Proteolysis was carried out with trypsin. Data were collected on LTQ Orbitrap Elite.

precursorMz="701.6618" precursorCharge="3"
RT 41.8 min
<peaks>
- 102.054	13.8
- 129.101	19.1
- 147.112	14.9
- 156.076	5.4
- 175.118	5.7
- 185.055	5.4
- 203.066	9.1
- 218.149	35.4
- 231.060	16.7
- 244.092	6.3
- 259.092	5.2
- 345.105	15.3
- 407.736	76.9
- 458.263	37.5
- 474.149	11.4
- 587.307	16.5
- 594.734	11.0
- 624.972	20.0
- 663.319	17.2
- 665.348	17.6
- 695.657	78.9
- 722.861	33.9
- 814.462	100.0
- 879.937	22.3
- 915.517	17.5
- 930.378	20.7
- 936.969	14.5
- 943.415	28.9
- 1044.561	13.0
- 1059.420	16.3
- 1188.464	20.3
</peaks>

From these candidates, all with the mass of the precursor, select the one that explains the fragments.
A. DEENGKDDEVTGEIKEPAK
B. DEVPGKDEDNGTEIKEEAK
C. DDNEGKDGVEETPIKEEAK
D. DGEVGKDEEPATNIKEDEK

The answer is C. Per candidate, the matched b and y ions number 5 for A, 3 for B, 20 for C and 1 for D.

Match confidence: high
Assigned peaks:
y1 147.112
y2 218.149
y7 814.462
y7++ 407.736
y8 915.517
y8++ 458.263
y9 1044.561
y10++ 587.307
y12++ 665.348
y13++ 722.861
y16++ 879.937
y17++ 936.969
y17+++ 624.972
y18+++ 663.319
b2 231.060
b3 345.105
b4 474.149
b9 930.378
b10 1059.420
b11 1188.464
b11++ 594.734
b17++ 943.415
y1-H2O 129.101
a2 203.066
precursor-H2O+++ 695.657
NE internal 244.092
EE internal 259.092
E immonium 102.054